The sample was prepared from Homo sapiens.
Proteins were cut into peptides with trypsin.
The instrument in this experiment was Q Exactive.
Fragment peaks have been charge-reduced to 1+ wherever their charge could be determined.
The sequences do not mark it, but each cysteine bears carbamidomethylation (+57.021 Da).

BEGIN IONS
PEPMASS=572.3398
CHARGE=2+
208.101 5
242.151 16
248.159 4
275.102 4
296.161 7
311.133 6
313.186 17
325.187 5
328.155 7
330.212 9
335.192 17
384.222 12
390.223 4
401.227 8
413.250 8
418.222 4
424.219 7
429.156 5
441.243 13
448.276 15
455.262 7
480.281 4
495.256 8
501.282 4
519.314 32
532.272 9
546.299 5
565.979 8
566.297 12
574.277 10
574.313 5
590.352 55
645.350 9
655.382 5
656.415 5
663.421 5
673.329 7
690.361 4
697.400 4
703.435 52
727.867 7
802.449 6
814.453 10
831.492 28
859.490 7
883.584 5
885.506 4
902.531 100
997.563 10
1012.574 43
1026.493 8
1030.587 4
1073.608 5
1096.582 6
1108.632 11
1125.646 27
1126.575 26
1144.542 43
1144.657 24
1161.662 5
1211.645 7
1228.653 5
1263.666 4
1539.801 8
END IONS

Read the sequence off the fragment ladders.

The precursor ion at m/z 572.3398 carries charge 2+, so its neutral mass is 1142.665 Da.

The y ladder begins at 19.018 (water plus a proton) and is read from the C-terminus:
y2 248.159: +229.141 = perhaps K + T (order unknown)
y3 335.192: +87.033 = S
y4 448.276: +113.084 = L/I
y5 519.314: +71.038 = A
y6 590.352: +71.038 = A
y7 703.435: +113.083 = L/I
y8 831.492: +128.057 = Q
y9 902.531: +71.039 = A
y10 1030.587: +128.056 = Q
MH+ - last y ion: 113.09 = L/I

Reading the b ions from the N-terminus, with a proton (1.007) as the start:
b2 242.151: +241.144 = perhaps L/I + Q (order unknown)
b3 313.186: +71.035 = A
b4 441.243: +128.057 = Q
b 997.563: +556.320 = unidentified residues
The whole peptide (MH+ - H2O) lies 128.10 above the last b ion, matching K

The complement of y 248.159 lies 101.04 from b 997.563: T

Matched to LQAQLAALSTK, 1142.666 Da calc. The steps do not tell L from I, so the letters chosen there are not shown by the ladders.

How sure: confident
Marked peaks: y9 = 902.531 | y6 = 590.352 | y7 = 703.435 | y10-H2O = 1012.574 | y5 = 519.314 | y8 = 831.492 | y3 = 335.192 | b3 = 313.186 | b2 = 242.151 | y4 = 448.276 | b4 = 441.243 | internal AQLA = 384.222 | y8-NH3 = 814.453 | b10 = 997.563 | a4 = 413.250 | b3-NH3 = 296.161 | b4-NH3 = 424.219 | y2 = 248.159 | y9-NH3 = 885.506 | y10 = 1030.587